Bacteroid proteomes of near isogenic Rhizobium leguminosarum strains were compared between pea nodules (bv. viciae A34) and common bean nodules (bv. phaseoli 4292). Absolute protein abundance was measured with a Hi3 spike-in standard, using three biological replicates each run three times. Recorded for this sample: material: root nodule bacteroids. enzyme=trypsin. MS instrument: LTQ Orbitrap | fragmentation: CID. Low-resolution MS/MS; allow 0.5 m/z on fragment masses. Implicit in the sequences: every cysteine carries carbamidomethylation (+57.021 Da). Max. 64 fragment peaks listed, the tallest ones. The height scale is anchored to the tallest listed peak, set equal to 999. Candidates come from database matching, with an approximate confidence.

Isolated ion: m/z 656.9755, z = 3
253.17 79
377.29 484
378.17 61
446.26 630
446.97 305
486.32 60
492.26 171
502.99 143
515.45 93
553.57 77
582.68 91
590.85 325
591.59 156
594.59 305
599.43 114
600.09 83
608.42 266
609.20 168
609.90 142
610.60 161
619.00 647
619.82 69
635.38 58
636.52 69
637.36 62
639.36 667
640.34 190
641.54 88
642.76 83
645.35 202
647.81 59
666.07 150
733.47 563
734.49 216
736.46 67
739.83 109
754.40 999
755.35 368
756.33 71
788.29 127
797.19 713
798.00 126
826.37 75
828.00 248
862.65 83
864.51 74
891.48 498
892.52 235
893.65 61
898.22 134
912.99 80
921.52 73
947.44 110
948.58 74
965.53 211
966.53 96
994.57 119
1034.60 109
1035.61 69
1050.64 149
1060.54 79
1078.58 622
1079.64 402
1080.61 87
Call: SGGIFRDMTIHDFDMAR (99%)
Modifications: none | Elemental formula: C84H129N25O26S2 | Precursor error: +3.3 ppm | Intensity explained: 72% | Bonds covered: 12 of 16 | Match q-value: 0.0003 | Observed mass: 1967.905 Da | Stretches of unproven order: S1-G2, G3-I4, F5-D7
Ions assigned:
253.17 79 unknown
377.29 484 y3
378.17 61 y3 isotope
446.26 630 y7 2+
446.97 305 unknown
486.32 60 unknown
492.26 171 y4
502.99 143 y8 2+
515.45 93 unknown
553.57 77 y9 2+
582.68 91 unknown
590.85 325 unknown
591.59 156 unknown
594.59 305 unknown
599.43 114 b11-H2O 2+ or b16 3+
600.09 83 unknown
608.42 266 b11 2+
609.20 168 unknown
609.90 142 y10-H2O 2+
610.60 161 unknown
619.00 647 y10 2+
619.82 69 unknown
635.38 58 unknown
636.52 69 unknown
637.36 62 unknown
639.36 667 y5
640.34 190 y5 isotope
641.54 88 unknown
642.76 83 unknown
645.35 202 unknown
647.81 59 unknown
666.07 150 b12 2+
733.47 563 b7
734.49 216 b7 isotope
736.46 67 y6-H2O
739.83 109 b13 2+
754.40 999 y6
755.35 368 y6 isotope
756.33 71 unknown
788.29 127 unknown
797.19 713 b14 2+
798.00 126 unknown
826.37 75 unknown
828.00 248 y13 2+
862.65 83 b15 2+
864.51 74 b8
891.48 498 y7
892.52 235 y7 isotope
893.65 61 unknown
898.22 134 b16 2+
912.99 80 y15 2+
921.52 73 unknown
947.44 110 unknown
948.58 74 unknown
965.53 211 b9
966.53 96 b9 isotope
994.57 119 unknown
1034.60 109 unknown
1035.61 69 unknown
1050.64 149 unknown
1060.54 79 b10-H2O
1078.58 622 b10
1079.64 402 b10 isotope
1080.61 87 unknown